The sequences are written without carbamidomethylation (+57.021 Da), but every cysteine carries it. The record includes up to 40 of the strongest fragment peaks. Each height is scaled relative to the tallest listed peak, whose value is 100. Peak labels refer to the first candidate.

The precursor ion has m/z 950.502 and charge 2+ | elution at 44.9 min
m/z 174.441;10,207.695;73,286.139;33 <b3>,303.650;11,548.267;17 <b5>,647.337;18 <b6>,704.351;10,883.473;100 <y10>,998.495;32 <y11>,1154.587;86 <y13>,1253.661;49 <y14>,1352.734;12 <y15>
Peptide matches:
1. VGEVYVVGVDPAAQGGGLGR, probability 90%
Modified residues: none
Molecular formula: C83H134N24O27
Theoretical neutral mass: 1898.9850 Da
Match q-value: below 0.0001
Protein match: Mycothiol acetyltransferase (mshD, A0A9R0P7L9)
Measured neutral mass: 1898.989 Da

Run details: The biological source of the sample is Amycolatopsis mediterranei S699. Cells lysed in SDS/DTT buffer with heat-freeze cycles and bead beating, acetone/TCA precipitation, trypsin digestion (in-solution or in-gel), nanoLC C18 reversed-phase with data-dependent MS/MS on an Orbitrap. Sample details: material: cells. Enzymatic digestion was performed using trypsin. Acquisition was done on Q Exactive.